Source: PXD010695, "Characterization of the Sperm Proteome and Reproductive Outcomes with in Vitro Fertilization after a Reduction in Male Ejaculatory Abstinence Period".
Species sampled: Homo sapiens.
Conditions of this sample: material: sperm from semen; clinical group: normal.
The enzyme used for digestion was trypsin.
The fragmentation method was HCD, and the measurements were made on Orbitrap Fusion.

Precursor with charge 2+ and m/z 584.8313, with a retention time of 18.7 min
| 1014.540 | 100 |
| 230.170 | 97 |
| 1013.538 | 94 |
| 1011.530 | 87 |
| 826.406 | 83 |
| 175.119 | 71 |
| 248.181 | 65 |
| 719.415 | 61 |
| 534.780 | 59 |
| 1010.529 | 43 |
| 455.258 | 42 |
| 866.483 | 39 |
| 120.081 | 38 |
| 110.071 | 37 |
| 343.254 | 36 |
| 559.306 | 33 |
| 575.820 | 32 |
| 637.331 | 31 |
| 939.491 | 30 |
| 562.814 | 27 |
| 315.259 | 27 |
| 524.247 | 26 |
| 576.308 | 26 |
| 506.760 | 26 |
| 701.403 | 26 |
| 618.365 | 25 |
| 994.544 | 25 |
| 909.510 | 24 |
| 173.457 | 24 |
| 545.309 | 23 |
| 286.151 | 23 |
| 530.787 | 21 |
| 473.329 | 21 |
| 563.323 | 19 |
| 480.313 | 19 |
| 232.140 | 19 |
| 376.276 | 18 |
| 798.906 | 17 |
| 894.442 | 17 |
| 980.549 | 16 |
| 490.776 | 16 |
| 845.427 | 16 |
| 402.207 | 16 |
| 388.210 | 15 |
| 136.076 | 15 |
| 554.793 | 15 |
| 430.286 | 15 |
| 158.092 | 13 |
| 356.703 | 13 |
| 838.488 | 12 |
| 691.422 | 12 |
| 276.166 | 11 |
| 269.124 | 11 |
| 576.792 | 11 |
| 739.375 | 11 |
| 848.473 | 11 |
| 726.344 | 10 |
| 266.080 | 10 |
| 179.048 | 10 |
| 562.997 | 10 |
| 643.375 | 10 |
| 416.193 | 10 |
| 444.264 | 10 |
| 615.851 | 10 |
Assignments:
mz,ion
120.08,F immonium
158.09,y1-NH3
175.12,y1
230.17,cleaved tag
286.15,y2-NH3
315.26,a1
343.25,b1
430.29,b2
575.82,prec-H2O^2
618.37,b4
691.42,a5
701.40,b5-H2O
719.42,b5
739.38,y6
826.41,y7
838.49,a6
848.47,b6-H2O
866.48,b6
994.54,b7
Candidate sequences:
- [+229.1629]-ISTSTFQR: 99%
Modifications: a TMT 6/10/11-plex tag on the N-terminus | Error: +2.5 ppm | Share of listed intensity explained: 36% | Bonds covered: 6 of 7 | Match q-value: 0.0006 | Residues the ladder does not order: T3-S4